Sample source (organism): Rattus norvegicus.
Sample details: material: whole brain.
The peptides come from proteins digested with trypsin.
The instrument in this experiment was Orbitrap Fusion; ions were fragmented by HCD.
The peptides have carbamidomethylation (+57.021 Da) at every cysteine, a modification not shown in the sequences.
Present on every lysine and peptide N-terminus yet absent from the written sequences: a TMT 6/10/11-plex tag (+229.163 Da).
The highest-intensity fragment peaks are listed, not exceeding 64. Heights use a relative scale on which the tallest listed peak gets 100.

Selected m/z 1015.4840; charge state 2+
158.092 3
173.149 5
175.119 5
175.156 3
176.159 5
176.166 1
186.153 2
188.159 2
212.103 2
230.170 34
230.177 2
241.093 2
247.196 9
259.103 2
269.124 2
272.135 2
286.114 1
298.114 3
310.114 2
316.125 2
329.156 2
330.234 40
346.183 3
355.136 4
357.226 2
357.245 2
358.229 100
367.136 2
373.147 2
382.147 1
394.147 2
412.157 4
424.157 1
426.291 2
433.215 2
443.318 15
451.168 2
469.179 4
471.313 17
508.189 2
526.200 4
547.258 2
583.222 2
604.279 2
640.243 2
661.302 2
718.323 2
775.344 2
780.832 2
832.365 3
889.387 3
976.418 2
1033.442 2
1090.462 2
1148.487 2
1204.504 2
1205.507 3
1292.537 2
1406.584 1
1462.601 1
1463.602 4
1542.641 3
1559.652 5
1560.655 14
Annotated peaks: y1 at 175.119; y4 at 346.183; y5 at 433.215; y7 at 547.258; y8 at 604.279; y9 at 661.302; y10 at 718.323; y11 at 775.344; y12 at 832.365; y13 at 889.387; y14 at 976.418; y15 at 1033.442; y16 at 1090.462; y18 at 1204.504; y22 at 1462.601; y23 at 1559.652; b1 at 358.229; b2 at 471.313; y1-NH3 at 158.092; y3-NH3 at 272.135; y4-NH3 at 329.156; a1 at 330.234; a2 at 443.318; int(PGG) at 212.103; int(GGGS) at 259.103; int(PGGG) at 269.124; intact tag at 230.170; y18 isotope at 1205.507
Call: QIPGGGSGGGGSGGGGGGGGSGGGR (prob. 99%)
Precursor error: +0.5 ppm
Intensity explained: 71%
Bonds covered: 17 of 24
From protein: Signal recognition particle subunit SRP68 (Srp68, A0A8I6G2B2)
Location: 74-98
Stretches of unproven order: G4-S7